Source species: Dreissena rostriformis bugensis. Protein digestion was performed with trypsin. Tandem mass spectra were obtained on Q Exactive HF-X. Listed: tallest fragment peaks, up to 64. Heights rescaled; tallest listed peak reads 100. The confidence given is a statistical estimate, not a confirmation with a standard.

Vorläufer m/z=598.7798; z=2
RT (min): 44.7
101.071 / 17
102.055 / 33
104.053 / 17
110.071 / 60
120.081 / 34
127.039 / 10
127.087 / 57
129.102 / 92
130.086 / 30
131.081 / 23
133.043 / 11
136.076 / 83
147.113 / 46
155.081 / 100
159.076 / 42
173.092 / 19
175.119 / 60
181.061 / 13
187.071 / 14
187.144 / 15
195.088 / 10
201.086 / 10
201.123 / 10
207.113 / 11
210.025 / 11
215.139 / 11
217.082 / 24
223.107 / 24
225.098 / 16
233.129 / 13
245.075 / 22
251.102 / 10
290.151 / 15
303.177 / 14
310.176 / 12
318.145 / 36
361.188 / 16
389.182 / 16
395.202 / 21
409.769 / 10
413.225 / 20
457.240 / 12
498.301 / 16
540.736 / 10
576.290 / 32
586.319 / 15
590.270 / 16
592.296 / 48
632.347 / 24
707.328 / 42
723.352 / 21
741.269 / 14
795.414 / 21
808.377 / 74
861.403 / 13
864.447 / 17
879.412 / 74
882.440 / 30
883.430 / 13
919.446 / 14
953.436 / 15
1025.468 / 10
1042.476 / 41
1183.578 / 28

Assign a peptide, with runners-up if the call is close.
{"GPYATMYTHR": "high, 99%"}

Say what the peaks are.
104.053 → imm. M
110.071 → imm. H
127.087 → a2
136.076 → imm. Y
155.081 → b2
173.092 → internal-AT
175.119 → y1
290.151 → a3
318.145 → b3
361.188 → a4
389.182 → b4
413.225 → y3
576.290 → y4
590.270 → p-NH3^2
707.328 → y5
808.377 → y6
861.403 → y7-H2O
879.412 → y7
1042.476 → y8

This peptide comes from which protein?
methylmalonyl-CoA mutase (DPMN_058799, A0A9D4C2V9, Dreissena polymorpha), residues 102 to 111.

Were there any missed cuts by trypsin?
None were missed.